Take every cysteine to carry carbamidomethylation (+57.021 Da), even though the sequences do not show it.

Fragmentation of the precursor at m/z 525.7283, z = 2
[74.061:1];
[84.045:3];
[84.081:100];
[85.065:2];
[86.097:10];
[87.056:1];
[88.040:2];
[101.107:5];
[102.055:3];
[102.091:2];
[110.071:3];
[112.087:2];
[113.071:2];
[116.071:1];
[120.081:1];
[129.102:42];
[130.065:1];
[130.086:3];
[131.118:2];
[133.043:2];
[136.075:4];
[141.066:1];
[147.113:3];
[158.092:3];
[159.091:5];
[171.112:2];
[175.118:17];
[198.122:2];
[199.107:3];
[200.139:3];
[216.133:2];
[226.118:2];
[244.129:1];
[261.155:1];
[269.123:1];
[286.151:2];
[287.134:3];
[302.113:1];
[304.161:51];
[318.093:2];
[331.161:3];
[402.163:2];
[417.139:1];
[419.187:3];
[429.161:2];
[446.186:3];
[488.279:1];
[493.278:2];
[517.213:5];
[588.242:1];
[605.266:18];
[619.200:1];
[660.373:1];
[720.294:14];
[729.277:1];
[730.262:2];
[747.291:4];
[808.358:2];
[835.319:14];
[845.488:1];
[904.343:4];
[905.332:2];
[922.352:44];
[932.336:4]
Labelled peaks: 84.05 [imm. E-H2O], 84.08 [imm. K-NH3], 88.04 [imm. D], 101.11 [a1], 102.06 [imm. E], 112.09 [imm. R-NH3], 158.09 [y1-NH3], 159.09 [imm. W], 175.12 [y1], 198.12 [b2-H2O], 199.11 [b2-NH3], 216.13 [b2], 286.15 [y2-H2O], 287.13 [y2-NH3], 302.11 [internal DW], 304.16 [y2], 318.09 [internal SDD], 331.16 [b3], 402.16 [y3-NH3], 417.14 [internal DDW], 419.19 [y3], 429.16 [b4-NH3], 446.19 [b4], 517.21 [parent-NH3++], 588.24 [y4-NH3], 605.27 [y4], 720.29 [y5], 729.28 [b6-H2O], 730.26 [b6-NH3], 747.29 [b6], 835.32 [y6], 904.34 [y7-H2O], 905.33 [y7-NH3], 922.35 [y7]
What it could be:
  KSDDWDER - very strong
Modifications: none
Calculated monoisotopic mass: 1049.4414 Da
Species: Mytilus edulis
Observed mass: 1049.442 Da
Residues the ladder does not order: none

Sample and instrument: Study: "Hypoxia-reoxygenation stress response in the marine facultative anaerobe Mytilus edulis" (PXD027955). Sampled organism(s): Mytilus edulis. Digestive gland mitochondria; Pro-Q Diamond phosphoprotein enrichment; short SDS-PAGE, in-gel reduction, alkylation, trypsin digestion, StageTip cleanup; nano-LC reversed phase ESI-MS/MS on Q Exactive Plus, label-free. Recorded for this sample: material: digestive gland mitochondria; extract: phosphoprotein enrichment; treatment: hypoxia-reoxygenation (10 min anoxia, 15 min reoxygenation). Proteins were digested with trypsin.